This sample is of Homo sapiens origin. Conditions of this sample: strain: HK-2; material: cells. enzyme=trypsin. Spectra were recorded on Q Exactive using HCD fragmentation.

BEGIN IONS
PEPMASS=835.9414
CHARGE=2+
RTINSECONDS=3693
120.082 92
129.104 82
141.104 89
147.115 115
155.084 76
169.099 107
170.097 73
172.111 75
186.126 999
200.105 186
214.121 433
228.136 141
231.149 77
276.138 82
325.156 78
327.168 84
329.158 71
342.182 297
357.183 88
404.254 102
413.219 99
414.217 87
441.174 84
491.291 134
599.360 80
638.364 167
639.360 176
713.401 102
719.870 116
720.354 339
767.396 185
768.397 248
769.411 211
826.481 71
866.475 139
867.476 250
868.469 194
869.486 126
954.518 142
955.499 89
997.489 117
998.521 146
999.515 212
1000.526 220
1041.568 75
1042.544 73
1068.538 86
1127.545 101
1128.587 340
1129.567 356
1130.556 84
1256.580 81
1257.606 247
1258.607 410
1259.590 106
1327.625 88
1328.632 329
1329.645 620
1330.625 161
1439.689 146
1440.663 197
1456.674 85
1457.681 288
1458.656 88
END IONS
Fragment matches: 228.14 (b2), 357.18 (b3), 599.36 (y5), 713.40 (y6), 826.48 (y7), 954.52 (y8), 1041.57 (y9), 1128.59 (y10)
Call: LNEWSSQINPDLVR
Estimated confidence: probable, 85%
Other contenders: none found
Mods: none | Molecular formula: C73H115N21O24 | Calculated monoisotopic mass: 1669.8424 Da | Intensity explained: 9% | From protein: Glutamate--cysteine ligase regulatory subunit (GCLM, P48507) | Organism: Homo sapiens | Precursor neutral mass: 1669.868 Da | Cleavage: one end was not made by the enzyme